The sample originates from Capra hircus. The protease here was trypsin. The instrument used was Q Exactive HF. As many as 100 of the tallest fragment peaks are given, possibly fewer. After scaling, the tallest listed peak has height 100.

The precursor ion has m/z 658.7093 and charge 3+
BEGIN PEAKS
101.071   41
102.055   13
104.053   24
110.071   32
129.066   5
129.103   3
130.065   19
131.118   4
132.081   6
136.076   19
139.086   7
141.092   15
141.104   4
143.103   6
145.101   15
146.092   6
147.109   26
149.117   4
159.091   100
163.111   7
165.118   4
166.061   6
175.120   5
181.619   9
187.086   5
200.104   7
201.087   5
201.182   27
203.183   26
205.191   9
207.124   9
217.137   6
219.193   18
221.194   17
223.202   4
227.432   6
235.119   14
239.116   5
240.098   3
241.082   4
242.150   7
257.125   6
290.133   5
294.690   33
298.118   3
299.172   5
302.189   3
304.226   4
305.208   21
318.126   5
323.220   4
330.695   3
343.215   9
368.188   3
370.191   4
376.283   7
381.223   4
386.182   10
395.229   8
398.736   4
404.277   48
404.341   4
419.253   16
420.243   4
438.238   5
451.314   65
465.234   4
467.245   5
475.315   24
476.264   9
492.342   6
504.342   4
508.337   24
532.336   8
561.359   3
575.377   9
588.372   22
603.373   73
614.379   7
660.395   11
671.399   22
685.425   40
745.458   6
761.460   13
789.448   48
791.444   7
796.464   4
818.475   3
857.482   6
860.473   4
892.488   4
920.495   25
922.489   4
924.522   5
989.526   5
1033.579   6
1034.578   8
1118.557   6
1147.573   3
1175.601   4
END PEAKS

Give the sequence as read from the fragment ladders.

Since the precursor at m/z 658.7093 has charge 3+, its neutral mass is 1973.106 Da.

The y ions, taken from the C-terminus, build up from water plus a proton (19.018):
y1 451.314: +432.296 = K(+304.21)
y2 588.372: +137.058 = H
y3 685.425: +97.053 = P
The last y ion falls 1288.69 short of MH+, which corresponds to an unresolved gap

b series, N-terminal end first, starting from the mass of a proton (1.007):
b1 404.277: +403.270 = V with the terminal +304.21
b2 475.315: +71.038 = A
b3 603.373: +128.058 = Q
b4 789.448: +186.075 = W
b5 920.495: +131.047 = M
b6 1033.579: +113.084 = L/I

Between the cleavages of b 1033.579 and y 685.425, by the precursor mass: 256.12 = a mass that would fit Q + Q

Partial sequence: [iTRAQ8plex]-VAQWML[256.12 Da]PHK[iTRAQ8plex]. Each L may be isoleucine.

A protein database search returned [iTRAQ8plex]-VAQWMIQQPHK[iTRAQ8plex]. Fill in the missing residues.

256.12 = QQ (calculated 256.117)
Calculated mass 1973.113 Da; observed 1973.106 Da.

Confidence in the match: 99%
Identified fragments:
- 451.314: y1
- 588.372: y2
- 294.690: y2++
- 685.425: y3
- 343.215: y3++
- 404.277: b1
- 475.315: b2
- 603.373: b3
- 789.448: b4
- 920.495: b5
- 1033.579: b6
- 796.464: y4-NH3
- 398.736: y4-NH3++
- 924.522: y5-NH3
- 376.283: a1
- 575.377: a3
- 761.460: a4
- 207.124: PH-CO internal
- 235.119: PH internal
- 242.150: IQ internal
- 318.126: WM internal
- 386.182: AQW internal
- 101.071: imm(Q)
- 104.053: imm(M)
- 110.071: imm(H)
- 159.091: imm(W)
- 305.208: whole tag
- 1034.578: b6 isotope